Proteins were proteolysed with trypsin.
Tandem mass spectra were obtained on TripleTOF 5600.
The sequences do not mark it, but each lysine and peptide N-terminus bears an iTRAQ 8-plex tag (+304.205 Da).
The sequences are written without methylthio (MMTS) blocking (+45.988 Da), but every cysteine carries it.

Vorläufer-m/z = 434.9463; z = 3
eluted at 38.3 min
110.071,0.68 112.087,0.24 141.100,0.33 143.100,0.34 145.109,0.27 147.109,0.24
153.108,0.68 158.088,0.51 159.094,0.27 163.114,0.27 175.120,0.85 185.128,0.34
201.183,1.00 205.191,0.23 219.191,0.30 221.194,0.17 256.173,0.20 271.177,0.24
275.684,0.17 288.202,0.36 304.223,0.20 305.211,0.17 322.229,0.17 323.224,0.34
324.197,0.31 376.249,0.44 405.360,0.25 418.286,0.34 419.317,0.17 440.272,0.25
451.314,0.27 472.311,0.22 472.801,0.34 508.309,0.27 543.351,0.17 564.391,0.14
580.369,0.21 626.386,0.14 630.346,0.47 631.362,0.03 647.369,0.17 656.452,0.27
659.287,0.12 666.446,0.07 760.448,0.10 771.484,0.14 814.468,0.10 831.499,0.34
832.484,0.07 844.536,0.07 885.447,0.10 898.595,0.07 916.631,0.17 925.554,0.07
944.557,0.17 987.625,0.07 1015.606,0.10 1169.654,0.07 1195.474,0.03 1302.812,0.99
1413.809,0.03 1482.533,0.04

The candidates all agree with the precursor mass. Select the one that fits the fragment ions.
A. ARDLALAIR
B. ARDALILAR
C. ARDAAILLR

A (ARDLALAIR).

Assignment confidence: 0.90
Fragment annotation:
1302.81,precursor
175.12,y1
630.35,b3-NH3
376.25,b1
288.20,y2
831.50,b5
472.80,b6 2+
324.20,b3 2+
656.45,y6
508.31,b7 2+
112.09,Imm-R-NH3
271.18,y2-NH3
305.21,intact tag
647.37,b3
543.35,y5
771.48,y7
760.45,b4
814.47,b5-NH3
1015.61,b7
987.63,a7